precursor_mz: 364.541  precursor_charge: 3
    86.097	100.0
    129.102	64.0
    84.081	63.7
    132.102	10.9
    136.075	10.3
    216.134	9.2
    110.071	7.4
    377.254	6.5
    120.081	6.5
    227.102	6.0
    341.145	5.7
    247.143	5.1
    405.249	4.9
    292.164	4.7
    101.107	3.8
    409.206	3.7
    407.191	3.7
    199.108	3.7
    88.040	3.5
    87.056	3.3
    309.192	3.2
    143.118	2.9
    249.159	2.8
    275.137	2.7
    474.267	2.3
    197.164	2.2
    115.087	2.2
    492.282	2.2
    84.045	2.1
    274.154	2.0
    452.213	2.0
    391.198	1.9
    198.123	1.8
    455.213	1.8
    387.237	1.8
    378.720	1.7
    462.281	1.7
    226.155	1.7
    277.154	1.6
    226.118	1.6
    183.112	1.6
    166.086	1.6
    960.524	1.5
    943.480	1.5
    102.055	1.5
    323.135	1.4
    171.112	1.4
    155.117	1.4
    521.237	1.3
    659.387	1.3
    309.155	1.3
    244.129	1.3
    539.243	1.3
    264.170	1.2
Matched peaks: 84.045 (imm. E-18), 84.081 (imm. K-17), 86.097 (imm. L/I), 87.056 (imm. N), 101.107 (a_1), 102.055 (imm. E), 132.102 (y_1), 136.075 (imm. Y), 198.123 (int SK-18), 199.108 (int PE-28), 216.134 (int SK), 226.155 (int KP), 227.102 (int PE), 249.159 (int YI-28), 264.170 (a_2), 274.154 (b_2-18), 275.137 (b_2-17), 277.154 (int YI), 292.164 (b_2), 323.135 (int PEN-18), 341.145 (int PEN), 377.254 (a_3), 387.237 (b_3-18), 405.249 (b_3), 455.213 (y_4-17), 474.267 (b_4-18), 492.282 (b_4), 943.480 (b_8-17), 960.524 (b_8)
Peptide: KYISKPENL [very strong]
PTMs: none; Formula: C50H82N12O15; Backbone bonds with an ion: 4 of 8; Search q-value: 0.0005; Stretches of unproven order: K1-Y2, K5-N8

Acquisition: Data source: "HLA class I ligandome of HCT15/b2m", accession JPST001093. Organism of origin: Homo sapiens. Digestion enzyme: none used. The instrument was Q Exactive.